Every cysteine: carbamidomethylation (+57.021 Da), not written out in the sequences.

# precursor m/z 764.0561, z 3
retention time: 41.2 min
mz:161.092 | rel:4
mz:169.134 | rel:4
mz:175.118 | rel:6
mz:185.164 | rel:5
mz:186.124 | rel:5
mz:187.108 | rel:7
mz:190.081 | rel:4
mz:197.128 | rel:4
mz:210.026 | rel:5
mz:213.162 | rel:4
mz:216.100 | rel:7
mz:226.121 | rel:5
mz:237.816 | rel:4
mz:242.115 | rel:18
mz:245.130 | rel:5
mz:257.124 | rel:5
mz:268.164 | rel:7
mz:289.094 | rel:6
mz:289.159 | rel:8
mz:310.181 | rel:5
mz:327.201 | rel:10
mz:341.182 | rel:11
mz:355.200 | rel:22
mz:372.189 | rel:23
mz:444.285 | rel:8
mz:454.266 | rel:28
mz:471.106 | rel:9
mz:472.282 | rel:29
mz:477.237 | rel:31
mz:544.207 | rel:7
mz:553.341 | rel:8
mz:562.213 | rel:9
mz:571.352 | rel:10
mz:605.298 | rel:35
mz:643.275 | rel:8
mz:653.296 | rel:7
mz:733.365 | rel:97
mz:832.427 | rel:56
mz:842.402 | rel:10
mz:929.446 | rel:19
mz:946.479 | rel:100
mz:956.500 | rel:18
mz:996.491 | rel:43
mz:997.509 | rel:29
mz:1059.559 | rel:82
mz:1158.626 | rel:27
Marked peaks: [(175.12, "y1"), (289.16, "y2"), (477.24, "y4"), (605.30, "y5"), (733.37, "y6"), (832.43, "y7"), (946.48, "y8"), (1059.56, "y9"), (1158.63, "y10"), (187.11, "b2"), (472.28, "b5"), (571.35, "b6"), (929.45, "y8-NH3"), (341.18, "b4-H2O"), (454.27, "b5-H2O"), (553.34, "b6-H2O"), (444.29, "a5"), (185.16, "internal-LV-CO"), (213.16, "internal-LV"), (216.10, "internal-SQ"), (257.12, "internal-QQ"), (327.20, "internal-VLN")]
Putative IDs: {"VSATLVSGSDSQVLNVQQSTNR": "very strong, 99%"}
Modifications: none | Calculated monoisotopic mass: 2289.1561 Da | Explained intensity: 69%

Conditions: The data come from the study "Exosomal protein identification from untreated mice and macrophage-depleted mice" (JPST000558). Sample from Mus musculus. Experimental condition: material: plasma-derived exosomes; treatment: macrophage depletion. The digesting enzyme was trypsin. Mass spectrometer: Q Exactive.